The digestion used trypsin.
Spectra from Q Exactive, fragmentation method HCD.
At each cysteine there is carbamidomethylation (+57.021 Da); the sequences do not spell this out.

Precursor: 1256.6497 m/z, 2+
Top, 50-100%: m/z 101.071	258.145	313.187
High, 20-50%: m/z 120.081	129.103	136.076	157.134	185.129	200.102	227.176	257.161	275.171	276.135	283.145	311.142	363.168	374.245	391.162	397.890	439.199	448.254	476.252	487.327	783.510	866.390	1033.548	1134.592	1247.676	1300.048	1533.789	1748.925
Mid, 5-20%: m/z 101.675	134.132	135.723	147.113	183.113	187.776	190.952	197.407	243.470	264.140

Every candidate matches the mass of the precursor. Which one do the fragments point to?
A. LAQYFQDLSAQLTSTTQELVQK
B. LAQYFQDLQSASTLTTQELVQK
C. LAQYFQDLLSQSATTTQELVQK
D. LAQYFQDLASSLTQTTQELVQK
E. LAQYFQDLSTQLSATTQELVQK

A.

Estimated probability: 0.99
Fragment matches:
y1 +K	147.11
y2 +Q	275.17
y3 +V	374.25
y4 +L	487.33
y9	1033.55
y10 +T	1134.59
y11 +L	1247.68
y14 +SAQ	1533.79
b2 +LA	185.13
b3 +Q	313.19
b4 +Y	476.25
b7 +FQD	866.39
y1-18	129.10
y2-18	257.16
y2-17	258.15
a2	157.13
a4	448.25
int. AQ	200.10
int. FQ	276.14
int. AQY	363.17
int. FQD	391.16
int. QYF	439.20
Imm-Q	101.07
Imm-F	120.08
Imm-Y	136.08